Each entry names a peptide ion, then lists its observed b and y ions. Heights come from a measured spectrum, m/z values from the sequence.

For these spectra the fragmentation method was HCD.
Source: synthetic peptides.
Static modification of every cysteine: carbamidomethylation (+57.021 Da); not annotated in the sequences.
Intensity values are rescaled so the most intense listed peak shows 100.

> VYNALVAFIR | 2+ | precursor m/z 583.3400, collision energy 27
175.119   7 <y1>, 263.139   48 <b2>, 288.203   5 <y2>, 359.734   1 <y6^2>,
377.182   36 <b3>, 395.253   1 <y7^2>, 435.271   16 <y3>, 448.219   27 <b4>,
452.274   1 <y8^2>, 506.309   59 <y4>, 533.806   4 <y9^2>, 561.303   12 <b5>,
605.377   92 <y5>, 660.372   3 <b6>, 718.461   63 <y6>, 731.409   1 <b7>,
789.498   39 <y7>, 878.477   1 <b8>, 903.541   100 <y8>, 991.561   1 <b9>,
1066.604   11 <y9>

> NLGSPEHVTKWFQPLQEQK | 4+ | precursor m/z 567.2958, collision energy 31
138.089   4 <y2^2>, 147.113   36 <y1>, 228.134   22 <b2>, 275.171   11 <y2>,
371.708   20 <y6^2>, 404.214   7 <y3>, 532.273   19 <y4>, 532.280   19 <b10^2>,
541.276   17 <b14^3>, 556.967   19 <y13^3>, 632.332   58 <y15^3>, 661.343   19 <y16^3>,
666.359   6 <y10^2>, 680.350   61 <y17^3>, 716.883   15 <y11^2>, 718.044   16 <y18^3>,
742.409   100 <y6>, 766.417   10 <y12^2>, 834.946   18 <y13^2>, 870.468   5 <y7>,
947.994   9 <y15^2>, 1017.536   10 <y8>, 1203.616   4 <y9>

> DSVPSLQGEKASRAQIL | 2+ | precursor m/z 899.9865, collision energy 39
132.102   7 <y1>, 203.066   43 <b2>, 245.186   4 <y2>, 302.135   6 <b3>,
399.187   4 <b4>, 600.383   9 <y5>, 600.838   6 <y11^2>, 657.380   6 <y12^2>,
687.415   27 <y6>, 700.896   7 <y13^2>, 749.423   21 <y14^2>, 758.452   46 <y7>,
886.547   57 <y8>, 1015.589   16 <y9>, 1072.611   100 <y10>, 1112.558   4 <b11>,
1200.670   45 <y11>, 1313.754   8 <y12>, 1400.786   10 <y13>, 1497.838   12 <y14>

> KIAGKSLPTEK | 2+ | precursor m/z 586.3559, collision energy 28
147.113   12 <y1>, 242.186   12 <b2>, 276.155   6 <y2>, 313.223   7 <b3>,
370.245   2 <b4>, 377.203   3 <y3>, 430.248   3 <y8^2>, 465.766   22 <y9^2>,
474.256   29 <y4>, 498.340   9 <b5>, 513.303   13 <b10^2>, 522.308   40 <y10^2>,
585.372   2 <b6>, 587.340   4 <y5>, 674.372   19 <y6>, 698.456   15 <b7>,
802.467   7 <y7>, 859.488   20 <y8>, 896.556   6 <b9>, 930.525   100 <y9>,
1025.599   18 <b10>, 1043.609   32 <y10>

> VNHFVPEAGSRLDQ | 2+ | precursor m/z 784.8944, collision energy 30
147.076   1 <y1>, 214.119   1 <b2>, 262.103   1 <y2>, 351.178   48 <b3>,
375.187   1 <y3>, 486.741   2 <y9^2>, 498.246   42 <b4>, 531.289   1 <y4>,
536.275   1 <y10^2>, 597.314   30 <b5>, 597.804   1 <b11^2>, 618.321   1 <y5>,
654.346   1 <b12^2>, 675.342   3 <y6>, 678.339   15 <y12^2>, 711.860   2 <b13^2>,
735.360   3 <y13^2>, 746.379   8 <y7>, 823.410   1 <b7>, 875.422   2 <y8>,
894.447   1 <b8>, 951.468   1 <b9>, 972.474   100 <y9>, 1071.543   26 <y10>,
1218.611   18 <y11>, 1355.670   1 <y12>

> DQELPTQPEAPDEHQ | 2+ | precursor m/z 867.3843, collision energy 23
147.076   2 <y1>, 244.093   31 <b2>, 284.135   3 <y2>, 373.135   100 <b3>,
413.172   4 <y7^2>, 413.178   4 <y3>, 486.219   54 <b4>, 525.728   1 <y9^2>,
528.205   1 <y4>, 583.272   3 <b5>, 624.778   48 <y11^2>, 625.258   39 <y5>,
681.320   20 <y12^2>, 684.320   2 <b6>, 696.295   11 <y6>, 745.842   2 <y13^2>,
809.871   1 <y14^2>, 812.378   23 <b7>, 825.337   2 <y7>, 909.431   1 <b8>,
922.390   97 <y8>, 1038.474   2 <b9>, 1050.449   3 <y9>, 1109.511   5 <b10>,
1151.496   3 <y10>, 1248.549   79 <y11>, 1361.633   3 <y12>, 1490.676   1 <y13>

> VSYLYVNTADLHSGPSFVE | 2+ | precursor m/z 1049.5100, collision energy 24
148.060   2 <y1>, 187.108   4 <b2>, 247.129   11 <y2>, 350.171   47 <b3>,
394.197   4 <y3>, 463.255   45 <b4>, 578.282   11 <y5>, 626.318   56 <b5>,
635.304   4 <y6>, 722.336   10 <y7>, 725.387   28 <b6>, 736.854   2 <y14^2>,
809.399   2 <b15^2>, 818.386   5 <y15^2>, 839.430   8 <b7>, 859.394   25 <y8>,
874.928   6 <y16^2>, 926.449   10 <b17^2>, 940.477   11 <b8>, 956.460   7 <y17^2>,
972.479   22 <y9>, 975.983   9 <b18^2>, 999.976   1 <y18^2>, 1011.515   7 <b9>,
1087.505   34 <y10>, 1126.542   4 <b10>, 1158.543   37 <y11>, 1239.626   3 <b11>,
1259.590   32 <y12>, 1373.633   100 <y13>, 1376.684   6 <b12>, 1463.717   3 <b13>,
1472.702   64 <y14>, 1520.738   6 <b14>, 1635.765   43 <y15>, 1704.823   2 <b16>,
1748.849   6 <y16>, 1851.891   2 <b17>

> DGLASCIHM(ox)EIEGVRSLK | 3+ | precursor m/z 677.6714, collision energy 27
147.113   6 <y1>, 173.056   4 <b2>, 260.197   1 <y2>, 286.140   25 <b3>,
347.229   1 <y3>, 357.177   7 <b4>, 394.735   1 <y7^2>, 444.209   2 <b5>,
451.277   1 <y8^2>, 503.330   2 <y4>, 565.734   2 <b10^2>, 589.316   3 <y10^2>,
657.845   8 <y11^2>, 659.420   5 <y6>, 714.387   6 <y12^2>, 788.462   6 <y7>,
794.403   15 <y13^2>, 837.919   70 <y14^2>, 873.437   100 <y15^2>, 901.547   1 <y8>,
929.979   5 <y16^2>, 942.951   2 <b17^2>, 1130.460   1 <b10>, 1177.625   2 <y10>,
1243.545   1 <b11>

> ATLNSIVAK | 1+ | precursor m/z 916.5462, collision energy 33
147.113   29 <y1>, 173.092   21 <b2>, 218.150   41 <y2>, 317.218   91 <y3>,
400.219   33 <b4>, 430.302   31 <y4>, 487.251   100 <b5>, 517.334   38 <y5>,
600.335   25 <b6>, 631.377   33 <y6>, 699.404   13 <b7>, 744.461   13 <y7>

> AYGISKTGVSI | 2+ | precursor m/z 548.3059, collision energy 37
132.102   43 <y1>, 219.134   79 <y2>, 235.108   100 <b2>, 292.129   100 <b3>,
476.271   9 <y5>, 492.245   5 <b5>, 604.366   27 <y6>, 691.398   75 <y7>,
721.388   4 <b7>, 778.409   8 <b8>, 804.483   11 <y8>, 861.504   49 <y9>

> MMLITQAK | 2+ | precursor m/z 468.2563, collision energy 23
147.113   1 <y1>, 218.150   1 <y2>, 263.088   46 <b2>, 337.216   4 <y6^2>,
346.208   2 <y3>, 376.172   16 <b3>, 402.736   4 <y7^2>, 447.256   20 <y4>,
489.256   2 <b4>, 560.340   34 <y5>, 590.304   1 <b5>, 673.424   100 <y6>,
789.400   1 <b7>, 804.465   28 <y7>

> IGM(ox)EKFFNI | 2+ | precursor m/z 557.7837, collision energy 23
132.102   31 <y1>, 171.113   19 <b2>, 246.145   59 <y2>, 318.148   16 <b3>,
393.213   12 <y3>, 435.215   5 <b7^2>, 447.191   17 <b4>, 472.731   44 <y7^2>,
492.236   89 <b8^2>, 501.242   23 <y8^2>, 575.286   12 <b5>, 668.377   15 <y5>,
722.354   23 <b6>, 797.419   33 <y6>, 869.423   77 <b7>, 944.455   23 <y7>,
983.466   65 <b8>, 1001.476   100 <y8>